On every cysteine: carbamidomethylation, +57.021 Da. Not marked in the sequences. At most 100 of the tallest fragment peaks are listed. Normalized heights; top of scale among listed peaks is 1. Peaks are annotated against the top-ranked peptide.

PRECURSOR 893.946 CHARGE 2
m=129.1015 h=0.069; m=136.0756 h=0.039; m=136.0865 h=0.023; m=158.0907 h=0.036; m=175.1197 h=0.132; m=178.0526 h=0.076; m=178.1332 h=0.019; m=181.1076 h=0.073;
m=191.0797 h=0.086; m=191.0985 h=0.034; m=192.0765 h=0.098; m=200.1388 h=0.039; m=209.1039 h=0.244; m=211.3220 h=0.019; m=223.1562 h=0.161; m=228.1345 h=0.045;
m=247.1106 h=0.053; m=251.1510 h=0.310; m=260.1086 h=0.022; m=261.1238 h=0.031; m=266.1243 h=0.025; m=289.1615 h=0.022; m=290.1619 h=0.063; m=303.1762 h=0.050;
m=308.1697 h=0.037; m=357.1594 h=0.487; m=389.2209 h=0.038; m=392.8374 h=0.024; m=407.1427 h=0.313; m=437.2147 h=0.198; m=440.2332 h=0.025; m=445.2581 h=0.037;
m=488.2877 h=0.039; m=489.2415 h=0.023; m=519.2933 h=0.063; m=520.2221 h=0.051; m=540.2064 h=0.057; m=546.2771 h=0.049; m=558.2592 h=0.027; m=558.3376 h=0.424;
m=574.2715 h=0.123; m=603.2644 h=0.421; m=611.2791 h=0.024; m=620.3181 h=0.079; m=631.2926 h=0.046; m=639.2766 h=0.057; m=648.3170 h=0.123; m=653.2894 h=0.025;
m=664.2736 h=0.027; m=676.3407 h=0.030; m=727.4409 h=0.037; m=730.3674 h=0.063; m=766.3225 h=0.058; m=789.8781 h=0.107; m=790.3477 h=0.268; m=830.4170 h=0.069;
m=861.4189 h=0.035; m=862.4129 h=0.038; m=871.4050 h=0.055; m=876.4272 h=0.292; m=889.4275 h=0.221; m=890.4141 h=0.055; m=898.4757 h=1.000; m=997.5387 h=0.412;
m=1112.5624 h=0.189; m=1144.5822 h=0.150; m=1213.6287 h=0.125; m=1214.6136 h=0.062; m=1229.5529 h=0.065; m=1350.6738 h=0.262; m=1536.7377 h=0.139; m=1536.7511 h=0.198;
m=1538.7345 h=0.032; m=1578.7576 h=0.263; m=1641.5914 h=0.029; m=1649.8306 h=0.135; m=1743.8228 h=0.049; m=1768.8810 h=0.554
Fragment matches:
175.1197	y1
289.1615	y3
445.2581	y5
558.3376	y6
898.4757	y10
997.5387	y11
1112.5624	y12
1213.6287	y13
1350.6738	y14
1536.7377	y16
1649.8306	y17
251.1510	b2
308.1697	b3
437.2147	b4
574.2715	b5
790.3477	b7
889.4275	b8
1229.5529	b12
158.0907	y1-NH3
290.1619	b3-H2O
871.4050	b8-H2O
223.1562	a2
546.2771	a5
861.4189	a8
First choice: HLGEHTDVPAGDIGVGGR
Probability: 99%
PTMs: none
Bonds covered: 12 of 17

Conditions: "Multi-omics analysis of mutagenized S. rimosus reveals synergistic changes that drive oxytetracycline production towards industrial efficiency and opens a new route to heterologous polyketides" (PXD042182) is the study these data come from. Sample source (organism): Streptomyces rimosus subsp. rimosus. Recorded for this sample: material: cells. Protease: trypsin. Data were collected on Q Exactive HF. These are deconvoluted peaks, so an ion of higher charge, the precursor included, can appear at its 1+ m/z.